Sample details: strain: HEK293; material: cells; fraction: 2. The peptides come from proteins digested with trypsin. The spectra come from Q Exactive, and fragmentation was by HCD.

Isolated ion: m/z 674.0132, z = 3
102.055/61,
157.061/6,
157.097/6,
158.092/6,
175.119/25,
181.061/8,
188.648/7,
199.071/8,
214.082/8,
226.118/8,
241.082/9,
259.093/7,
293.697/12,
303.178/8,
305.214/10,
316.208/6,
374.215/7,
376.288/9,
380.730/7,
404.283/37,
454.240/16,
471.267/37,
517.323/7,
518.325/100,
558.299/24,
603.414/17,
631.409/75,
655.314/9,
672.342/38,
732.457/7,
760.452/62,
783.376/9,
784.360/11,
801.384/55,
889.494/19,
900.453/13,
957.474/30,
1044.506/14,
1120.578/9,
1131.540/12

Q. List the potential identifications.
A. [TMTpro]-VNLEESSGVENSPAGAR (0.99)

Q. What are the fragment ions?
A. 102.06 -> immonium E | 157.10 -> internal-GV | 158.09 -> y1-NH3+ | 175.12 -> y1+ | 226.12 -> internal-PAG | 241.08 -> internal-EE-H2O | 259.09 -> internal-EE | 303.18 -> y3+ | 305.21 -> tag ion | 374.22 -> y4+ | 376.29 -> a1+ | 404.28 -> b1+ | 454.24 -> y5-NH3+ | 471.27 -> y5+ | 518.33 -> b2+ | 558.30 -> y6+ | 603.41 -> a3+ | 631.41 -> b3+ | 655.31 -> y7-NH3+ | 672.34 -> y7+ | 732.46 -> a4+ | 760.45 -> b4+ | 783.38 -> y8-H2O+ | 784.36 -> y8-NH3+ | 801.38 -> y8+ | 889.49 -> b5+ | 900.45 -> y9+ | 957.47 -> y10+ | 1044.51 -> y11+ | 1120.58 -> b8+ | 1131.54 -> y12+